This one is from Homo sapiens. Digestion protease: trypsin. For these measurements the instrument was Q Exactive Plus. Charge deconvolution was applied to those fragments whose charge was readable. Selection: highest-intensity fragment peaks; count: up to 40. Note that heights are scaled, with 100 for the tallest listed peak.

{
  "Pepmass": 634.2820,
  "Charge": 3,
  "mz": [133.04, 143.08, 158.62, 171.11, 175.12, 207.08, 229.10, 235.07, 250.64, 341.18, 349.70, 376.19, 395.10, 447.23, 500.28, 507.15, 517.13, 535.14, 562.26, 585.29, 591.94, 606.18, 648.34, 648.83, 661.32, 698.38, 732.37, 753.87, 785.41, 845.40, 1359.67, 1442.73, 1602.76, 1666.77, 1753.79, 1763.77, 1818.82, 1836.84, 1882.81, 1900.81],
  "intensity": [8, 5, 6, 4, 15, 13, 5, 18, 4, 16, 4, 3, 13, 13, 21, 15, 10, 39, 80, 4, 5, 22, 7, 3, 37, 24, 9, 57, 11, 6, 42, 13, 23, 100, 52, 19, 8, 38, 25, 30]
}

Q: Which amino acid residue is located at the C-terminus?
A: That is arginine (R).

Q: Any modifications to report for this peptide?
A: Yes, the peptide has oxidation on M1, carbamidomethylation on C3 and oxidation on M9.

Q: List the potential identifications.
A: M[+15.9949]SC[+57.0215]FSRPSM[+15.9949]SPTPLDR
ID confidence: 0.99

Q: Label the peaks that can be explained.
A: 133.04 (immonium C(cam)); 175.12 (y1); 207.08 (a2); 235.07 (b2); 250.64 (y4^2); 341.18 (y6-NH3^2); 349.70 (y6^2); 395.10 (b3); 500.28 (y4); 698.38 (y6); 753.87 (y13^2); 785.41 (y7); 1359.67 (y12); 1442.73 (y13-CH4SO); 1602.76 (y14-CH4SO); 1666.77 (y14); 1753.79 (y15)

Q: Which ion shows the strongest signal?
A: Identity of m/z 1666.77: y14 - the last 14 residues (CFSRPSMSPTPLDR), charge 1+.

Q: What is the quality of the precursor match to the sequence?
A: Against the calculated m/z of 634.2832, the error is -1.9 ppm.